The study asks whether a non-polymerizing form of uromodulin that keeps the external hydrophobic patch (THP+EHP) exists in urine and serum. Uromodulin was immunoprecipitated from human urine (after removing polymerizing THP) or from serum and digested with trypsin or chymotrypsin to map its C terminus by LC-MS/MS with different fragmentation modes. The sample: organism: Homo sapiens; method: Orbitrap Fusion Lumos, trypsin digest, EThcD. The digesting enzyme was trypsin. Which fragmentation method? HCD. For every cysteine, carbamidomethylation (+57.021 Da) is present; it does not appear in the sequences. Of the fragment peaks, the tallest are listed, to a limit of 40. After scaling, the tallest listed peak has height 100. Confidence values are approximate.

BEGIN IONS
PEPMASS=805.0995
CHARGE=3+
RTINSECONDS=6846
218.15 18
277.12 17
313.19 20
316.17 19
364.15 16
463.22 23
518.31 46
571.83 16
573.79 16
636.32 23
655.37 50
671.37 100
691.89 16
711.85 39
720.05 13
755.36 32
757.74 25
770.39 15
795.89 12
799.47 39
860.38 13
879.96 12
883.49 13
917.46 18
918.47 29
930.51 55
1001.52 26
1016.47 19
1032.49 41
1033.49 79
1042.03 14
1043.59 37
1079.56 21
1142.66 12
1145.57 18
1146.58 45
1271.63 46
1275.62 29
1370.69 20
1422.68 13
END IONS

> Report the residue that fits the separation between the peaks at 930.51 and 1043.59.
Observed 113.08, residue mass 113.08, matched to leucine or isoleucine (L/I).

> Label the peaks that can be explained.
218.15 = y2 +AK | 671.37 = y6 | 799.47 = y7 +K | 930.51 = y8 +M | 1043.59 = y9 +L | 1142.66 = y10 +V | 571.83 = y10 2+ | 879.96 = y15 2+ | 1001.52 = y17 2+ +DK | 1079.56 = y19 2+ +GV | 720.05 = y19 3+ | 757.74 = y20 3+ +L | 313.19 = b4 | 883.49 = b9 | 1271.63 = b12 +SWD | 636.32 = b12 2+ | 1370.69 = b13 +V | 1042.03 = b19 2+

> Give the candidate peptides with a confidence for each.
AALGVDKIDSWDVLMKPENIAK
Posterior probability: 99%